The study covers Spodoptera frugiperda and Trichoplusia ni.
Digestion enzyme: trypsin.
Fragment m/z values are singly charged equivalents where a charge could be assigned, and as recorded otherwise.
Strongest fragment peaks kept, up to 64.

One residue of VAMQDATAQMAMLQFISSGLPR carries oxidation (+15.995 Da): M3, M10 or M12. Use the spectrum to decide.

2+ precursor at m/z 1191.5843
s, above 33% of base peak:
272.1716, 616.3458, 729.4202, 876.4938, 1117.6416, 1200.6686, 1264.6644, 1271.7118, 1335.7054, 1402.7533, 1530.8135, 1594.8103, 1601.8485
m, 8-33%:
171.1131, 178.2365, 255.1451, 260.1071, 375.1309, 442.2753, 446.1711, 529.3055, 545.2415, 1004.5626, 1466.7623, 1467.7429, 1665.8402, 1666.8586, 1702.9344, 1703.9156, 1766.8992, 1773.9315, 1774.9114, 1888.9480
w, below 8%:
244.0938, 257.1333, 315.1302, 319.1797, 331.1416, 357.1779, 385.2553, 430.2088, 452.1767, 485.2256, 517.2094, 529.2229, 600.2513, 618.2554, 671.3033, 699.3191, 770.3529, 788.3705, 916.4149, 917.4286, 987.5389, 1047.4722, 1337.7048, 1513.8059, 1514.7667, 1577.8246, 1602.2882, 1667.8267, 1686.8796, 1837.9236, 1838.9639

VAMQDATAQMAM[Oxidation]LQFISSGLPR, with M12 as the site. The site that agrees with b10 at 1047.4722, y11 at 1264.6644 and y12 at 1335.7054 is M12 and not M10. Modification at M12 explains y11 at 1264.6644, y12 at 1335.7054 and y14 at 1594.8103; modification at M3 does not.

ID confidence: very high, 99%
Explained peaks: 171.1131 b2 | 244.0938 int QD | 255.1451 y2-NH3 | 260.1071 int MQ | 272.1716 y2 | 315.1302 int QDA | 331.1416 int AMQ | 375.1309 int MQD | 385.2553 y3 | 430.2088 b4 | 442.2753 y4 | 446.1711 int AMQD | 529.3055 y5 | 545.2415 b5 | 616.3458 y6 | 699.3191 b7-H2O | 729.4202 y7 | 770.3529 b8-H2O | 788.3705 b8 | 876.4938 y8 | 916.4149 b9 | 987.5389 y9-NH3 | 1004.5626 y9 | 1047.4722 b10 | 1117.6416 y10 | 1200.6686 y11-CH4SO | 1264.6644 y11 | 1271.7118 y12-CH4SO | 1335.7054 y12 | 1402.7533 y13-CH4SO | 1466.7623 y13 | 1530.8135 y14-CH4SO | 1594.8103 y14 | 1601.8485 y15-CH4SO | 1665.8402 y15 | 1766.8992 y16 | 1773.9315 y17-CH4SO | 1837.9236 y17 | 1888.9480 y18-CH4SO